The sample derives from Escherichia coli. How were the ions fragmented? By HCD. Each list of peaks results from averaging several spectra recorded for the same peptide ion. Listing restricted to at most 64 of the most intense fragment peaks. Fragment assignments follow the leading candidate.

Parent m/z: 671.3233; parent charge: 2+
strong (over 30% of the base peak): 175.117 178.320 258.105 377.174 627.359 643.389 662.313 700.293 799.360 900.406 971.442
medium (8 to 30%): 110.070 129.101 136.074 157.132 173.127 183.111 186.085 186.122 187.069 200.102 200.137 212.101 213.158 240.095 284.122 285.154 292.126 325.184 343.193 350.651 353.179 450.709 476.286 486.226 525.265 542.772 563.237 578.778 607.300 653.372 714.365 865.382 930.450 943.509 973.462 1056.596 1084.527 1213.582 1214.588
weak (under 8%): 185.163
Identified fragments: 110.070 -> imm. H, 175.117 -> y1+, 187.069 -> b2+, 240.095 -> b3-H2O+, 258.105 -> b3+, 350.651 -> y6++, 353.179 -> b4-H2O+, 377.174 -> y3+, 450.709 -> y8++, 486.226 -> y9++, 525.265 -> b6-H2O+, 542.772 -> y10++, 563.237 -> y5+, 662.313 -> precursor-H2O++, 700.293 -> y6+, 799.360 -> y7+, 900.406 -> y8+, 971.442 -> y9+, 1084.527 -> y10+
Leading candidate: EGAIATVHADSDR
Reliability: 99%
Lower-ranked matches: none close
Modified residues: none | Organism: Escherichia coli | Residues whose order the peaks leave open: E1-G2, A9-D10, S11-D12